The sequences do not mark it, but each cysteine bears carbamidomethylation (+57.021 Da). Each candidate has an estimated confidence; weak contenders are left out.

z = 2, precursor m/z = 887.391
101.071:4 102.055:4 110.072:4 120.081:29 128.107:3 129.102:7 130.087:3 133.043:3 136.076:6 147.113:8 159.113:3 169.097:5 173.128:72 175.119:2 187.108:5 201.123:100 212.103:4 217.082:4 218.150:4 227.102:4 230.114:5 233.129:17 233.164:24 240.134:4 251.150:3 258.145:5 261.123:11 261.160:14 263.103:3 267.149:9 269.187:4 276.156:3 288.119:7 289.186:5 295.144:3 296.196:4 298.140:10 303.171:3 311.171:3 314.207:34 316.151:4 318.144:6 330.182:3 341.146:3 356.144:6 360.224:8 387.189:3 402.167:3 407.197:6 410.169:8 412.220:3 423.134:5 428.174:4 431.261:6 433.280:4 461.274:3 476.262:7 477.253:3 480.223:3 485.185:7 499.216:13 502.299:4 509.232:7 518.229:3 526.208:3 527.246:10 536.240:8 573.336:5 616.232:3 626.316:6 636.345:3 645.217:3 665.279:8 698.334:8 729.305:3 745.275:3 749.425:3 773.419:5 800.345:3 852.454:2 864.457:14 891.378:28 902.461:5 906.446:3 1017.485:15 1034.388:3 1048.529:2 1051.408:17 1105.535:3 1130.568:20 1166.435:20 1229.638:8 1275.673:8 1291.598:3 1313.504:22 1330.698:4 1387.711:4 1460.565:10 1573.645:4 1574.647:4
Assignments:
147.113  y_1
276.156  y_2
407.197  y_3
536.240  y_4
665.279  y_5
891.378  y_7
1051.408  y_8
526.208  y_8^2+
1166.435  y_9
1313.504  y_10
1460.565  y_11
1573.645  y_12
201.123  b_2
314.207  b_3
461.274  b_4
129.102  y_1-H2O
130.087  y_1-NH3
258.145  y_2-H2O
518.229  y_4-H2O
1034.388  y_8-NH3
296.196  b_3-H2O
173.128  a_2
433.280  a_4
227.102  int PE
233.164  int LF-CO
261.160  int LF
263.103  int FD
267.149  int FF-CO
295.144  int FF
356.144  int PEE
410.169  int FFD
423.134  int FDC
485.185  int PEEE
616.232  int PEEEM
745.275  int PEEEME
102.055  imm. E
120.081  imm. F
133.043  imm. C(cam)
1574.647  y_12 13C
ID: TVLFFDCPEEEMEK [99%]
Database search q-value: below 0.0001
Neutral mass: 1772.767 Da
Stretches of unproven order: T1-V2, P8-E9
Probably mixed in: VSEAGTVIDEAEAAAAAAK/2 at m/z 887.45, with b_2 187.108, y_2 218.150, y_3 289.186, b_3 316.151, y_4 360.224, b_4 387.189, y_5 431.261, y_6 502.299, y_7 573.336, y_9 773.419, y_10 902.461, y_11 1017.485, y_12 1130.568, y_13 1229.638, y_15 1387.711

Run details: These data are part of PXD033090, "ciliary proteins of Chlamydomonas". The biological material was derived from Chlamydomonas reinhardtii. Sample details: strain: 21gr (CC-1690, mt+); genotype: wild type; material: cilia. Enzyme: trypsin. Spectra were acquired by HCD fragmentation; the instrument was Q Exactive HF.